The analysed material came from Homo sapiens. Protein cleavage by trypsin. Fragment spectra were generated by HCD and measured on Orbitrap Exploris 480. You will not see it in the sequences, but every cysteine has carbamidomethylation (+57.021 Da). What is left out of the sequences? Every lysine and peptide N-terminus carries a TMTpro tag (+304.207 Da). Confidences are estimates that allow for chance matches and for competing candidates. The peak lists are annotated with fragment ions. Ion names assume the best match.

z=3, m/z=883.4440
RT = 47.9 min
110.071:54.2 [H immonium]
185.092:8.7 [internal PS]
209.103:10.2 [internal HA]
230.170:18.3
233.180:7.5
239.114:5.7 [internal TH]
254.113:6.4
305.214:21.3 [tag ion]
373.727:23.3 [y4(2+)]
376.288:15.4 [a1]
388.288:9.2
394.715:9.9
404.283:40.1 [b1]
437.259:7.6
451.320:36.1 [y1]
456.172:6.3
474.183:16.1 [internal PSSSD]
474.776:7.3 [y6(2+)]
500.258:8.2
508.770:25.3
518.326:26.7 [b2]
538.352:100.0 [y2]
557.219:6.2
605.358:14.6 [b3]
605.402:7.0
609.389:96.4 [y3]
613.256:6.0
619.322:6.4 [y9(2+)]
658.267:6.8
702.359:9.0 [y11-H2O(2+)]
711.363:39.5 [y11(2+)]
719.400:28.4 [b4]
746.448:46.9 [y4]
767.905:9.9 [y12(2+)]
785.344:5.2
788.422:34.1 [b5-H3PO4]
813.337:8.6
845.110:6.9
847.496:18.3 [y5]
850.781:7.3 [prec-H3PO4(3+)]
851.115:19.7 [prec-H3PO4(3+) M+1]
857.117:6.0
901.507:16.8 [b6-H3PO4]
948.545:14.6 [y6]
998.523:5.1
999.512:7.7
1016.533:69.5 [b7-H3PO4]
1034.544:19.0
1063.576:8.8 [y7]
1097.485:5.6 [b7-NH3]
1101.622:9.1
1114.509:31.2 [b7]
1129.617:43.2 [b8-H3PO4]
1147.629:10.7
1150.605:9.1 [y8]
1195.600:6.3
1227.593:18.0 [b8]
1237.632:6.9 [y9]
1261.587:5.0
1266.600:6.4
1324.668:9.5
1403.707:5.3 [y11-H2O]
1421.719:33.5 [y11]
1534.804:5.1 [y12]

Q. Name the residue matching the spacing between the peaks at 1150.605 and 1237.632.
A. It works out to 87.027, which fits serine (S) (residue mass 87.032).

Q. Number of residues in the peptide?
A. Peptide length = 19 residues.

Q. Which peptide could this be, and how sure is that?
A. VNSNS[Phospho]LDLPSSSDTTHASK
Certainty: near certain

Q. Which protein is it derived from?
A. Neuron navigator 1 (NAV1, Q8NEY1), residues 804 to 822.

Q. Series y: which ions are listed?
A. y1, y2, y3, y4, y5, y6, y7, y8, y9, y11 and y12.